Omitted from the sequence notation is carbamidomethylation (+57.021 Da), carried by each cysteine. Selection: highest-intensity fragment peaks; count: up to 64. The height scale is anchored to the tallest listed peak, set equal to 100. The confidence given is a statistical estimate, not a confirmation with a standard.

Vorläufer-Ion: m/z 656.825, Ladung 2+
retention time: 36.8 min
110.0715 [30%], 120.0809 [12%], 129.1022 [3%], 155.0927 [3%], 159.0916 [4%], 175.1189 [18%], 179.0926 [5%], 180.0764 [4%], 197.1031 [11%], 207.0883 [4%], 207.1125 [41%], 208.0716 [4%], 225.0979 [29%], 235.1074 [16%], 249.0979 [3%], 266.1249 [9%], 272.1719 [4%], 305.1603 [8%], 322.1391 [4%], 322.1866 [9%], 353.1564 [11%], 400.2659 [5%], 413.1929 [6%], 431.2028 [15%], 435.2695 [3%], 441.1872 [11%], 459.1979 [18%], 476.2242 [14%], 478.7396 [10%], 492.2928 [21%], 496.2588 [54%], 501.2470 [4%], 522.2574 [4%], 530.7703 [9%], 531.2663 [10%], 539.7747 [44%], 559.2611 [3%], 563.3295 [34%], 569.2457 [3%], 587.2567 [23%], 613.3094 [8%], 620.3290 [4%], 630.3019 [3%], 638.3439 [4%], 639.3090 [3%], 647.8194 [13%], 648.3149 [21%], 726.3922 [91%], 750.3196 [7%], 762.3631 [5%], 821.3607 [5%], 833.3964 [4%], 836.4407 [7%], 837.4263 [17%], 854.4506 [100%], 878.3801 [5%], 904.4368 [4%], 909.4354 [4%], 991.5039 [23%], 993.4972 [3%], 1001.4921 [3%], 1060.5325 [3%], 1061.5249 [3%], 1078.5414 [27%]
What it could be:
* SFSHQYAGIFR	very strong
Elemental formula: C61H85N17O16
Source protein: Calpain-13 (CAPN13, Q6MZZ7)
Position in protein: 117-127
Species: Homo sapiens
Order taken from the database: none
Interpreted peaks: 110.07 (H immonium), 120.08 (F immonium), 175.12 (y1), 197.10 (int. SH-CO), 207.09 (int. SH-H2O), 207.11 (a2), 225.10 (int. SH), 235.11 (b2), 266.12 (int. HQ), 305.16 (y2-NH3), 322.14 (b3), 322.19 (y2), 353.16 (int. SHQ), 431.20 (a4), 435.27 (y3), 441.19 (b4-H2O), 459.20 (b4), 492.29 (y4), 496.26 (y8++), 530.77 (y9-H2O++), 531.27 (y9-NH3++), 539.77 (y9++), 559.26 (a5), 563.33 (y5), 569.25 (b5-H2O), 587.26 (b5), 613.31 (y10++), 647.82 (parent-H2O++), 648.31 (parent-NH3++), 726.39 (y6), 750.32 (b6), 821.36 (b7), 837.43 (y7-NH3), 854.45 (y7), 878.38 (b8), 991.50 (y8), 1060.53 (y9-H2O), 1061.52 (y9-NH3), 1078.54 (y9)

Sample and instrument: Sample from Homo sapiens. Fragmentation: HCD.